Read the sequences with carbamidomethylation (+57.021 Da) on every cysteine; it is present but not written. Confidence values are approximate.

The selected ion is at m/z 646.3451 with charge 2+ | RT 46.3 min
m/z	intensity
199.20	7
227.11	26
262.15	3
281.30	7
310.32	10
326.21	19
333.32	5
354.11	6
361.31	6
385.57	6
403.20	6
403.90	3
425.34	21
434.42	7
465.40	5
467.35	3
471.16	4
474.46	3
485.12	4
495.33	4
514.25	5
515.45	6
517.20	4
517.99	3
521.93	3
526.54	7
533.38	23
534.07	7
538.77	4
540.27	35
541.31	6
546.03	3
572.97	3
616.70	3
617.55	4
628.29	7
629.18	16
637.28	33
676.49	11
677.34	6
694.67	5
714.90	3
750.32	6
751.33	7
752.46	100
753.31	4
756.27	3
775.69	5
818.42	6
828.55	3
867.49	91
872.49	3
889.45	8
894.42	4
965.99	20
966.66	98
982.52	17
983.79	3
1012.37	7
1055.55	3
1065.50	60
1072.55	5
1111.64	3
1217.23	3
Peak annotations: {"y6": 752.46, "y8": 966.66, "y7 or b8": 867.49, "y9": 1065.50, "b5": 540.27, "b2": 227.11, "y9²⁺": 533.38, "b4 or y3": 425.34, "b3": 326.21, "b9": 982.52, "y2": 310.32, "a2": 199.20, "b5 iso1": 541.31, "y6 iso1": 753.31, "b10": 1111.64}
Rank 1: LLVVDPETDER[+6.0201], almost certain
PTMs: a heavy SILAC label on R11 | Formula: C49[13C]6H92N14O21 | Calculated mass: 1290.6763 Da | Error: -0.5 ppm | Matched intensity: 64% | Residues whose order the peaks leave open: V4-D5, P6-D9

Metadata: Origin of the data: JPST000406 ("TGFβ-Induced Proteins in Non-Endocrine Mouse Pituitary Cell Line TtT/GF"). Sample species: Mus musculus. TtT/GF cells SILAC-labelled (light Arg/Lys vs 13C6 Arg/Lys); vehicle (light) mixed with TGFβ or SB431542 (heavy) samples; proteins fractionated into about 24 fractions; LC-MS/MS on LTQ Orbitrap. Peptides were produced with trypsin as the protease. Instrument: LTQ Orbitrap. The fragment scans are low resolution (about ±0.5 m/z).